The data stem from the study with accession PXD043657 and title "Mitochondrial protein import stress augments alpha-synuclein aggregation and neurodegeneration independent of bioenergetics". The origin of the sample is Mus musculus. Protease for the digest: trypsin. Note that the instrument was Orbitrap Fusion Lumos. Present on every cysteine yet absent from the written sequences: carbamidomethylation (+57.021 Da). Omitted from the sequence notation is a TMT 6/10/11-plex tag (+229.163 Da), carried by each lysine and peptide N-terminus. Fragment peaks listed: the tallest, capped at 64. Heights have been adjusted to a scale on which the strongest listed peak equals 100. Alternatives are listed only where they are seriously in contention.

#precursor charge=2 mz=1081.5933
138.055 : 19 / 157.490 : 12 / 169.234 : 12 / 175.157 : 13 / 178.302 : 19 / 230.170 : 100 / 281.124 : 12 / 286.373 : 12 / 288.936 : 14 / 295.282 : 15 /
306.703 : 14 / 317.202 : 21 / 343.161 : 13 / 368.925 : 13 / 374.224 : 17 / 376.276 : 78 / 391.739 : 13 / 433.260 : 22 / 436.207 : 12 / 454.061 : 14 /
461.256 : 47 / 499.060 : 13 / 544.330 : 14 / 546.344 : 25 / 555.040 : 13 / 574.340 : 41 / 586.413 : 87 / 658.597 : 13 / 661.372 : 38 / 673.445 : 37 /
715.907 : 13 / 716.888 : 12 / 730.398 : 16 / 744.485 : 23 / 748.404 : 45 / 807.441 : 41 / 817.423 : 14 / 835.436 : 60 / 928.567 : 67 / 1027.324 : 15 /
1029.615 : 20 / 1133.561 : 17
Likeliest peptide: SGSLSSSPSNTPSASPLK (near certain)
Precursor mass error: +4.1 ppm; Matched intensity: 74%; Bonds covered: 13 of 17; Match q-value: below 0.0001; From protein: 480-kDa ankyrinG (Ank3, W6PPR4); Neutral mass: 2161.172 Da; Order not shown by the fragments: P8-N10, P12-S13, P16-L17
Explained peaks: 230.170: cleaved tag | 317.202: b1 | 343.161: internal PSAS | 374.224: b2 | 376.276: y1 | 433.260: a3 | 461.256: b3 | 546.344: a4 | 574.340: b4 | 586.413: y3 | 661.372: b5 | 673.445: y4 | 730.398: b6-H2O | 744.485: y5 | 748.404: b6 | 807.441: a7 | 817.423: b7-H2O | 835.436: b7 | 928.567: y7 | 1029.615: y8 | 1133.561: b10